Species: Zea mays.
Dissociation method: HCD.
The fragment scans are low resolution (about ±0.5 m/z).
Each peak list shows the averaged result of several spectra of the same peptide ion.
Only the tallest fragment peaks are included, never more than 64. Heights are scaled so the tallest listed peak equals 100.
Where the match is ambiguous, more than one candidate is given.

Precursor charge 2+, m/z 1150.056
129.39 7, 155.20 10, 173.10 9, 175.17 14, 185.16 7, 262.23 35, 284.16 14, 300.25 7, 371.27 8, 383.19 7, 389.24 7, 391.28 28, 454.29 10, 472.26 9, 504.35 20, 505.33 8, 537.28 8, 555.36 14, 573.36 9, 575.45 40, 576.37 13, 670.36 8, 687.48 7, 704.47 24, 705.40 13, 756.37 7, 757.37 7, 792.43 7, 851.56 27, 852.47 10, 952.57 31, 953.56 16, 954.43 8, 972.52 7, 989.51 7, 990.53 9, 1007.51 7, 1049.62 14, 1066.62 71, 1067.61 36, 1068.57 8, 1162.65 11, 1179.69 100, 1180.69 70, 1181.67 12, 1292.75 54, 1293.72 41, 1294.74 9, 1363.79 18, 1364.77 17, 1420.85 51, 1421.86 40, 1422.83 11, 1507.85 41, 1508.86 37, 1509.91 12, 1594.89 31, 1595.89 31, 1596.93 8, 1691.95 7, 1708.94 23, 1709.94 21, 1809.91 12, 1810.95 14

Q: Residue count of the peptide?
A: A total of 22 residues.

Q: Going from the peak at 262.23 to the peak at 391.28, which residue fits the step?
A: The residue matching the gap of 129.05 is glutamate (E), residue mass 129.04.

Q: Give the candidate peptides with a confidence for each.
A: {"ATESTTNSSGAILNTFEALESR": "high"}

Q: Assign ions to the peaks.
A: 155.20 -> b2-H2O, 173.10 -> b2, 175.17 -> y1, 262.23 -> y2, 284.16 -> b3-H2O, 371.27 -> b4-H2O, 389.24 -> b4, 391.28 -> y3, 472.26 -> b5-H2O, 504.35 -> y4, 505.33 -> y4+i, 573.36 -> b6-H2O, 575.45 -> y5, 576.37 -> y5+i, 704.47 -> y6, 705.40 -> b7, 792.43 -> b8, 851.56 -> y7, 852.47 -> y7+i, 952.57 -> y8, 953.56 -> y8+i, 989.51 -> b11-H2O, 990.53 -> b11-NH3, 1007.51 -> b11, 1049.62 -> y9-NH3, 1066.62 -> y9, 1067.61 -> y9+i, 1162.65 -> y10-NH3, 1179.69 -> y10, 1180.69 -> y10+i, 1292.75 -> y11, 1293.72 -> y11+i, 1363.79 -> y12, 1364.77 -> y12+i, 1420.85 -> y13, 1421.86 -> y13+i, 1507.85 -> y14, 1508.86 -> y14+i, 1594.89 -> y15, 1691.95 -> y16-NH3, 1708.94 -> y16, 1709.94 -> y16+i, 1809.91 -> y17, 1810.95 -> y17+i

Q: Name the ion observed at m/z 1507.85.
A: m/z: 1507.85 | Ion: y14 | Description: the last 14 residues (SGAILNTFEALESR), charge 1+